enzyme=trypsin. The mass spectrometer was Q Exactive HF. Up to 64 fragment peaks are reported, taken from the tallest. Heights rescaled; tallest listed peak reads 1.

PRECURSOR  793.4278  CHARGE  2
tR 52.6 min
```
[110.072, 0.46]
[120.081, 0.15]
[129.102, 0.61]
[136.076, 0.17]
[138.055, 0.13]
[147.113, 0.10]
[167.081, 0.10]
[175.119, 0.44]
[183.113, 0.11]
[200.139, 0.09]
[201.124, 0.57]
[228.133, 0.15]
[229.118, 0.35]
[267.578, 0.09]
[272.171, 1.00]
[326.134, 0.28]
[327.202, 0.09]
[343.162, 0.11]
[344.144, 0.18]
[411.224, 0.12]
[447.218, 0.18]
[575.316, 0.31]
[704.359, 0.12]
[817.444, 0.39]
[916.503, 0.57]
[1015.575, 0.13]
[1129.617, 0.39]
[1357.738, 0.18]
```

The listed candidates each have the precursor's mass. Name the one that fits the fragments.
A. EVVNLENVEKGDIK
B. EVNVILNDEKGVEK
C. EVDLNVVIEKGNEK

Chosen: C (EVDLNVVIEKGNEK). Counting the matched b and y ions gives 3 for A, 4 for B and 11 for C.

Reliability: 0.99
Annotation:
147.113,y1
447.218,y4
575.316,y5
704.359,y6
817.444,y7
916.503,y8
1015.575,y9
1129.617,y10
1357.738,y12
229.118,b2
344.144,b3
129.102,y1-H2O
326.134,b3-H2O
201.124,a2
200.139,internal LN-CO
228.133,internal LN
327.202,internal LNV
343.162,internal DLN